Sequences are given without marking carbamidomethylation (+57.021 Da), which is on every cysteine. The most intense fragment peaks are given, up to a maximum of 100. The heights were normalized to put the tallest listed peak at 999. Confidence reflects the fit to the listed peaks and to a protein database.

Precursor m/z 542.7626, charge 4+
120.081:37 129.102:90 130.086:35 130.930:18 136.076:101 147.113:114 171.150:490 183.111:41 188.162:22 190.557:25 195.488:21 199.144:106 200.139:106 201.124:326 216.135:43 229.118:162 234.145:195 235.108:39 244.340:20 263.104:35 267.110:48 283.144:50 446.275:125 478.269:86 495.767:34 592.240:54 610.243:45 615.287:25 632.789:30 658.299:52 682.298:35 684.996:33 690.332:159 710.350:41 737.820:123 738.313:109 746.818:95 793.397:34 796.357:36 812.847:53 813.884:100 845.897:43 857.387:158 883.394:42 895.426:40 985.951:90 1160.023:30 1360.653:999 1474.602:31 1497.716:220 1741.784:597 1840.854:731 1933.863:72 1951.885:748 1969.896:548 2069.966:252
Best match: VVEVDEHPRPDTNSDMLSK, very high
Modifications: none
Monoisotopic mass: 2167.0215 Da
Protein match: 3-ketoacyl-CoA thiolase, mitochondrial-like (LOC113502219, A0A7E5WH75)
Residues: 220-238
Taxon: Trichoplusia ni
Precursor neutral mass: 2167.021 Da
Assigned peaks: 129.102 y1-18, 130.086 y1-17, 147.113 y1, 171.150 a2, 183.111 int. LS-18, 199.144 b2, 201.124 int. LS, 216.135 y2-18, 229.118 int. VE, 234.145 y2, 267.110 int. EH, 478.269 y4, 690.332 y18^3, 813.884 y14^2, 845.897 b15^2, 895.426 y8, 1360.653 y12, 1497.716 y13, 1741.784 y15, 1840.854 y16, 1951.885 y17-18, 1969.896 y17

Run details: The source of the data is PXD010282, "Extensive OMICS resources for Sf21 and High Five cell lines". The study covers Spodoptera frugiperda and Trichoplusia ni. Conditions of this sample: strain: High Five; material: cells; extract: tryptic peptides, high pH reversed-phase prefractionated; method: MaxQuant Andromeda peak list, HCD FTMS. Cleavage enzyme: trypsin. Fragment peaks have been charge-reduced to 1+ wherever their charge could be determined.